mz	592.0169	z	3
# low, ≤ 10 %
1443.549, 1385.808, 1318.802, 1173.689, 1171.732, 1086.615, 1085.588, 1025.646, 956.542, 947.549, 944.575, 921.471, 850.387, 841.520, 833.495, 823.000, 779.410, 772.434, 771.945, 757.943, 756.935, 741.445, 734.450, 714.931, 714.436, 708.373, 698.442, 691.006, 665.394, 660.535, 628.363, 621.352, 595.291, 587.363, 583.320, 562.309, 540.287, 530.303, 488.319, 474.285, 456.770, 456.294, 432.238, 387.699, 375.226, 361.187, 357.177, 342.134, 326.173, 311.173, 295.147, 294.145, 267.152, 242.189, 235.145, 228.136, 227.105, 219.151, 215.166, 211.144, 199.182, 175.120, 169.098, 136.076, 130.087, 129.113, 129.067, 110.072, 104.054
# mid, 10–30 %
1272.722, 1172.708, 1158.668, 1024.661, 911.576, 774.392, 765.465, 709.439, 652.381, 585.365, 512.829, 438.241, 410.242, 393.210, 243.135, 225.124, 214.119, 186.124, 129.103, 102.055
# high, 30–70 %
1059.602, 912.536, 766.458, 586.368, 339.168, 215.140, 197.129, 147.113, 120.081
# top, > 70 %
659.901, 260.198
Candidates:
1) ELNVFFLGRIPLDIK, 99%
Modifications: none | Elemental formula: C85H136N20O21 | Calculated mass: 1773.0189 Da | Precursor error: +5.6 ppm | Share of listed intensity explained: 63% | Bond coverage: 13 of 14 | From protein: Iron-sulfur cluster carrier protein (MMP0704, Q6LZC5) | Protein positions: 239-253
Interpreted peaks: 147.11: y1 | 260.20: y2 | 375.23: y3 | 488.32: y4 | 585.37: y5 | 698.44: y6 | 911.58: y8 | 456.29: y8++ | 1024.66: y9 | 512.83: y9++ | 1171.73: y10 | 586.37: y10++ | 1318.80: y11 | 659.90: y11++ | 709.44: y12++ | 766.46: y13++ | 823.00: y14++ | 243.14: b2 | 357.18: b3 | 129.10: y1-H2O | 130.09: y1-NH3 | 242.19: y2-H2O | 757.94: y13-NH3++ | 225.12: b2-H2O | 339.17: b3-H2O | 438.24: b4-H2O | 102.06: a1 | 215.14: a2 | 186.12: int(NV-CO) | 211.14: int(IP) | 214.12: int(NV) | 228.14: int(LN) | 267.15: int(FF-CO) | 295.15: int(FF) | 326.17: int(PLD) | 361.19: int(NVF) | 474.29: int(FLGR) | 120.08: Imm-F | 129.11: Imm-R

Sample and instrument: Organisms in this study: Nitratidesulfovibrio vulgaris str. Hildenborough and Methanococcus maripaludis S2. The digestion used trypsin. MS instrument: Orbitrap Exploris 480 | fragmentation: HCD.